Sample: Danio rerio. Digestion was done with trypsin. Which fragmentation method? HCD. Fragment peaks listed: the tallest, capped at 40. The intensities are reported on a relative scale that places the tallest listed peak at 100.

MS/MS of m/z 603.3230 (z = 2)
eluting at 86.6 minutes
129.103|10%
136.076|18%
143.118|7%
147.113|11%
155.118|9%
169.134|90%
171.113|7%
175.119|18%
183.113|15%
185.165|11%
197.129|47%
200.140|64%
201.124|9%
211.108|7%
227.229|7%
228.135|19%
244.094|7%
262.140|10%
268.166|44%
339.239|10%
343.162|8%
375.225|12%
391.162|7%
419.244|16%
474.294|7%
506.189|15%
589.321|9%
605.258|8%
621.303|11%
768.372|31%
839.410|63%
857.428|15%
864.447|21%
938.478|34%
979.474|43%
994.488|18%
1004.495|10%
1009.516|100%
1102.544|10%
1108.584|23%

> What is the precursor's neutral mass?
1204.631 Da [(m/z − 1.00728) × 2].

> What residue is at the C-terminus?
The residue is arginine (R).

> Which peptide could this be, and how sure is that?
  PVAVAFSDMLR | 99%

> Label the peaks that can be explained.
m/z 143.118: int(VA-CO)
m/z 169.134: a2+
m/z 171.113: int(VA)
m/z 175.119: y1+
m/z 197.129: b2+
m/z 268.166: b3+
m/z 419.244: y3+
m/z 621.303: y5+
m/z 768.372: y6+
m/z 839.410: y7+
m/z 938.478: y8+
m/z 1009.516: y9+
m/z 1108.584: y10+

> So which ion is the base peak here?
You are looking at y9+ at m/z 1009.516, which corresponds to the last 9 residues (AVAFSDMLR), charge 1+.

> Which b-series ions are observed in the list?
b2 and b3.

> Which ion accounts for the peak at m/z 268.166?
m/z: 268.166 | Ion: b3+ | Description: the first 3 residues (PVA), charge 1+

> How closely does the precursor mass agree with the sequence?
Taking 603.3210 as the calculated m/z, the error equals +3.3 ppm.